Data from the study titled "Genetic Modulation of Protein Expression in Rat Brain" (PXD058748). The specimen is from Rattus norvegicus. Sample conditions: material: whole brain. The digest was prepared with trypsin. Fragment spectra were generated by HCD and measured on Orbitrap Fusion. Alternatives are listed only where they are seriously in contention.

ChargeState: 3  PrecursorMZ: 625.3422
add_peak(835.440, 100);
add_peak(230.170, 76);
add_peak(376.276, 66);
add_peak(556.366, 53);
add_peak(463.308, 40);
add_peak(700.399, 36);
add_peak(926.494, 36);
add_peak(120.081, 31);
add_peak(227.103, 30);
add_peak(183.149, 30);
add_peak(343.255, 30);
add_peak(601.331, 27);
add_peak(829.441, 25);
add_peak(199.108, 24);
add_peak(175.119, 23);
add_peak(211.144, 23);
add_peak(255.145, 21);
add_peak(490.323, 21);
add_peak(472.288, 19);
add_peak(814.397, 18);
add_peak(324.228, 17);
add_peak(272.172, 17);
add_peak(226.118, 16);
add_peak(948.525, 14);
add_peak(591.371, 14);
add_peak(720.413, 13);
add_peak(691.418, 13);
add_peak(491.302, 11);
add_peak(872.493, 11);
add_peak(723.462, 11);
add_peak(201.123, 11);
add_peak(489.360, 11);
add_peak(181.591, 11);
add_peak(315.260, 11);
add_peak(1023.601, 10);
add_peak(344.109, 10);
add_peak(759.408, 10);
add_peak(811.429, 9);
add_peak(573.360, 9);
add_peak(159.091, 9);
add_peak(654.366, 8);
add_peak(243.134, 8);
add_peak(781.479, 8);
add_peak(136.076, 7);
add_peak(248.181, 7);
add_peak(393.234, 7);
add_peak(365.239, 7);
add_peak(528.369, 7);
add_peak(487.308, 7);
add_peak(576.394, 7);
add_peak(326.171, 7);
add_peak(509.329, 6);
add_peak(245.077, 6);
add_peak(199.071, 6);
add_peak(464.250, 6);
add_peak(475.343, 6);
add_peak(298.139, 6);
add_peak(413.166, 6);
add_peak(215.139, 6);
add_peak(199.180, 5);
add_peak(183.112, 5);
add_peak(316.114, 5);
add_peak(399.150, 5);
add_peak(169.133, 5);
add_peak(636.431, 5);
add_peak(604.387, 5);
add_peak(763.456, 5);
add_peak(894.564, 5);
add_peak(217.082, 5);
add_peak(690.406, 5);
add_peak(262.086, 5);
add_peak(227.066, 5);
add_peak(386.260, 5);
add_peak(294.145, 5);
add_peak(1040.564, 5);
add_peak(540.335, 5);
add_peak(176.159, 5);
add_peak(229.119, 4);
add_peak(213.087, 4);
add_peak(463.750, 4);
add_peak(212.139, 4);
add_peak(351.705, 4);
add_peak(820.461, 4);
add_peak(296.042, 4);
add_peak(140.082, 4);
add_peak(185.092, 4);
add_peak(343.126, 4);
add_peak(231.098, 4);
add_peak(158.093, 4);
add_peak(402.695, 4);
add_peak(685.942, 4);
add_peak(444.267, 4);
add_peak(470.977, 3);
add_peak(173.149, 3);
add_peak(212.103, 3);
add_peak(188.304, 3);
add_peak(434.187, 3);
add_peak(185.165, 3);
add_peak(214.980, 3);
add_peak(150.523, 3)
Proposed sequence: (tmt)-IFTEDLPEVESLPR (confidence 99%)
PTMs: a TMT 6/10/11-plex tag on the N-terminus | Formula: C82[13C]4H137N18[15N]O27 | Mass error: +0.6 ppm | Share of listed intensity explained: 43% | Cleavages seen: 12 of 13 | Organism: Rattus norvegicus | Order taken from the database: S11-L12
Ion assignments: 175.119 (y1), 272.172 (y2), 472.288 (y4), 601.331 (y5), 700.399 (y6), 829.441 (y7), 926.494 (y8), 463.750 (y8^2), 343.255 (b1), 490.323 (b2), 591.371 (b3), 720.413 (b4), 835.440 (b5), 948.525 (b6), 158.093 (y1-NH3), 255.145 (y2-NH3), 811.429 (y7-H2O), 573.360 (b3-H2O), 315.260 (a1), 326.171 (internal-DLP), 120.081 (imm. F), 230.170 (intact tag)